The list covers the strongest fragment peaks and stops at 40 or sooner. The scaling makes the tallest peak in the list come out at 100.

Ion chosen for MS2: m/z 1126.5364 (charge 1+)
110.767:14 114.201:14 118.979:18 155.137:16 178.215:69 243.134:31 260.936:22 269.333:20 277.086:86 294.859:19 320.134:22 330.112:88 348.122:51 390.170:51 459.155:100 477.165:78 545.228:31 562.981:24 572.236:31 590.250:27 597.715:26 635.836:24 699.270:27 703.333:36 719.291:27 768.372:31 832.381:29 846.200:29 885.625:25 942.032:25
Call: EAM(+15.99)EILELY, high, 99%
Error: +2.4 ppm
Cleavages seen: 5 of 8
Source protein: IST1 homolog (IST1, P53990)
Location: 67-75
Measured neutral mass: 1125.529 Da
Explained peaks: b3 = 348.122, internal M(+15.99)EI = 390.170, b4-H2O = 459.155, b4 = 477.165, b5-H2O = 572.236, b5 = 590.250, b6 = 703.333, b7 = 832.381

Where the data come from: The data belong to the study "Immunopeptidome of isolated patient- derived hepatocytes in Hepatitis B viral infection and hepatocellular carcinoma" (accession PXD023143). The sample was obtained from Homo sapiens. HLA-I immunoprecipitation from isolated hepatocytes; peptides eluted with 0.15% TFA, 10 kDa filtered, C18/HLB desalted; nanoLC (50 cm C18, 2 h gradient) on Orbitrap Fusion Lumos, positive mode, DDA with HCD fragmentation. Experimental condition: extract: HLA-I bound peptides (immunoprecipitation). Which protease was used? None; the peptides were measured undigested. Measured on Orbitrap Fusion Lumos (HCD).